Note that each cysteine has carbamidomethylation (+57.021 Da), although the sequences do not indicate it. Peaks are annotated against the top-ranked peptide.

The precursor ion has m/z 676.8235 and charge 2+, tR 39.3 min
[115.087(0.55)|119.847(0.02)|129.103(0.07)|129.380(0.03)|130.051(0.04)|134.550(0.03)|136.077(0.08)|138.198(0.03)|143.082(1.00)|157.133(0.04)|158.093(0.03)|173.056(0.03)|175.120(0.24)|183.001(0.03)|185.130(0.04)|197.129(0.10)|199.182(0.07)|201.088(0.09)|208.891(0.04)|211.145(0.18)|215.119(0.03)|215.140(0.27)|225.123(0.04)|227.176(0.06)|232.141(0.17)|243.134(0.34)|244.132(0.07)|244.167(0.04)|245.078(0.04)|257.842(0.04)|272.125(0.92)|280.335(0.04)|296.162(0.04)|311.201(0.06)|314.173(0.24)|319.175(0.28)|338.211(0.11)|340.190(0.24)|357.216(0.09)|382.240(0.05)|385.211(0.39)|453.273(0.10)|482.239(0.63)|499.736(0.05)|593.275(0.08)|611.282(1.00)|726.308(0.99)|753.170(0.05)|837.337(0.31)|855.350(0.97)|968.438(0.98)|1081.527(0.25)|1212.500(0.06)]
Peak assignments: 175.12 -> y_1, 232.14 -> y_2, 319.18 -> y_3, 482.24 -> y_4, 611.28 -> y_5, 726.31 -> y_6, 855.35 -> y_7, 968.44 -> y_8, 1081.53 -> y_9, 143.08 -> b_2, 272.13 -> b_3, 385.21 -> b_4, 158.09 -> y_1-NH3, 593.28 -> y_5-H2O, 837.34 -> y_7-H2O, 115.09 -> a_2, 244.13 -> a_3, 357.22 -> a_4, 199.18 -> int. LL-CO, 201.09 -> int. AE, 215.14 -> int. EL-CO, 225.12 -> int. EL-H2O, 227.18 -> int. LL, 243.13 -> int. EL, 245.08 -> int. Q[+0.9840]D, 296.16 -> int. AEL-H2O, 314.17 -> int. AEL, 136.08 -> immonium Y
ID: AAELLQ[+0.9840]DEYSGR
Certainty: 99%
Also possible: n/a
PTMs: deamidation on Q6; Monoisotopic mass: 1351.6256 Da; Protein's organism: Homo sapiens; Order not shown by the fragments: none

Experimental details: The material is from Homo sapiens. The proteins underwent trypsin digestion. Fragment ions were generated by HCD.